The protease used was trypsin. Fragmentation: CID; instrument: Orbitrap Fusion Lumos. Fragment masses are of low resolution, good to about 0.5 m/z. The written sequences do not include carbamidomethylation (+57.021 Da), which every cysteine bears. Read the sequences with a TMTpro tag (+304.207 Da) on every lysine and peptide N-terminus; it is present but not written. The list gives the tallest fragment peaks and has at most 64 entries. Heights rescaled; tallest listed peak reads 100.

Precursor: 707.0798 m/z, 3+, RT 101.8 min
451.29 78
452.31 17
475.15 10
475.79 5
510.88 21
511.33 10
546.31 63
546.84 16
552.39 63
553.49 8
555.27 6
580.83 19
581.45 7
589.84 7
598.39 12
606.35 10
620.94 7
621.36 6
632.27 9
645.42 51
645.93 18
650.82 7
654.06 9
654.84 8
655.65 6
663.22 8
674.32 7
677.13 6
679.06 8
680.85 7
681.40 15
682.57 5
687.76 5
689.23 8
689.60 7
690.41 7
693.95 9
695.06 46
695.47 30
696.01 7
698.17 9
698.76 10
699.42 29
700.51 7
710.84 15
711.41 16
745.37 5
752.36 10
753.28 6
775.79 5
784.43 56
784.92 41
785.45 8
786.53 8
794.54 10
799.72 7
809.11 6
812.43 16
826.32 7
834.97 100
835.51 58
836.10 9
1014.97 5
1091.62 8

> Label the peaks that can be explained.
451.29 -> y1, 452.31 -> y1 M+1, 510.88 -> b7^2+, 546.31 -> b8^2+, 552.39 -> y2, 553.49 -> y2 M+1, 580.83 -> b9-H2O^2+, 589.84 -> b9^2+, 632.27 -> b3, 645.42 -> b10-H2O^2+, 681.40 -> y3-H2O, 682.57 -> y3-H2O M+1, 687.76 -> y10^2+, 699.42 -> y3, 700.51 -> y3 M+1, 710.84 -> b11^2+, 745.37 -> b4, 784.43 -> b12^2+, 812.43 -> y4, 834.97 -> b13^2+, 1091.62 -> b8

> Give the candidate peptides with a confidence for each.
EVVIFGAASELFTK [0.99]

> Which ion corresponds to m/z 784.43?
Peak at m/z 784.43, assigned b12^2+: the first 12 residues (EVVIFGAASELF), charge 2+.

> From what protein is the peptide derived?
Hydroxymethylglutaryl-CoA lyase, mitochondrial (HMGCL, P35914), residues 123 to 136.

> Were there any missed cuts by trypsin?
None present.